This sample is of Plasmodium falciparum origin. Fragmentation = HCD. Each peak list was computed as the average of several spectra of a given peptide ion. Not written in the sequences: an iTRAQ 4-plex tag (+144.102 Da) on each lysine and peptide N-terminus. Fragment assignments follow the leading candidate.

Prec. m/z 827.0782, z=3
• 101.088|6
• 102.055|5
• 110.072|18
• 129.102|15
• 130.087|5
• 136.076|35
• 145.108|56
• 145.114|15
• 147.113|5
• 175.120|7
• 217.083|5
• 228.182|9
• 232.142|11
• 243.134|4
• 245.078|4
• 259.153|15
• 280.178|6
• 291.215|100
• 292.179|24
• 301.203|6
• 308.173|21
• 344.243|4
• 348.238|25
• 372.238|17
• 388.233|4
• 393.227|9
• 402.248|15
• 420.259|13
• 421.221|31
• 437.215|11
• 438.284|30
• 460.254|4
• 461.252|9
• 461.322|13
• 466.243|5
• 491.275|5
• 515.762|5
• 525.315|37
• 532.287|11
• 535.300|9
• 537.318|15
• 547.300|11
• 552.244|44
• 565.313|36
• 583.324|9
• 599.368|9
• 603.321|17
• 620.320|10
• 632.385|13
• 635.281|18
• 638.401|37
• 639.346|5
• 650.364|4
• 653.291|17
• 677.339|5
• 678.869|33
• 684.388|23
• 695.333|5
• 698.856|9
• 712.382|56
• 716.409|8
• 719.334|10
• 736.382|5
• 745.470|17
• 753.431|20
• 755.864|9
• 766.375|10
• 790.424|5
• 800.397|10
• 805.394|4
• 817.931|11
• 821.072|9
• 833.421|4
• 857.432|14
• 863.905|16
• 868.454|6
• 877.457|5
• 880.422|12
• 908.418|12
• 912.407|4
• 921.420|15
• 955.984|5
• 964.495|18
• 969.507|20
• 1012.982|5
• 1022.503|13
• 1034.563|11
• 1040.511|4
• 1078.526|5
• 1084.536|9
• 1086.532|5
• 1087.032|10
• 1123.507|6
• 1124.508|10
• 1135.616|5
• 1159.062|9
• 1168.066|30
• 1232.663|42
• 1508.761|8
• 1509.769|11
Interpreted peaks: 102.06 is imm. E, 136.08 is imm. Y, 145.11 is cleaved tag, 217.08 is int. DT, 245.08 is int. ED, 280.18 is a1, 291.22 is y1, 308.17 is b1, 388.23 is int. DK, 437.22 is b2, 438.28 is y2, 525.32 is y3, 552.24 is b3, 635.28 is b4-H2O, 638.40 is y4, 653.29 is b4, 678.87 is y9²⁺, 736.38 is y10²⁺, 753.43 is y5, 755.86 is b10²⁺, 766.38 is b5, 821.07 is precursor-H2O³⁺, 857.43 is y12²⁺, 863.91 is b12²⁺, 868.45 is y6, 880.42 is b6, 912.41 is b13-H2O²⁺, 921.42 is b13²⁺, 955.98 is y14-NH3²⁺, 964.50 is y14²⁺, 969.51 is y7, 1084.54 is y8, 1086.53 is y16²⁺, 1087.03 is y16²⁺ M+1, 1123.51 is b8
Peptide matches: {"YEDTINQDKDTDDISFK": "99%"}
Mods: only the fixed ones | Formula: C99[13C]9H167N24[15N]3O39 | Explained intensity: 45% | Cleavages seen: 16 of 16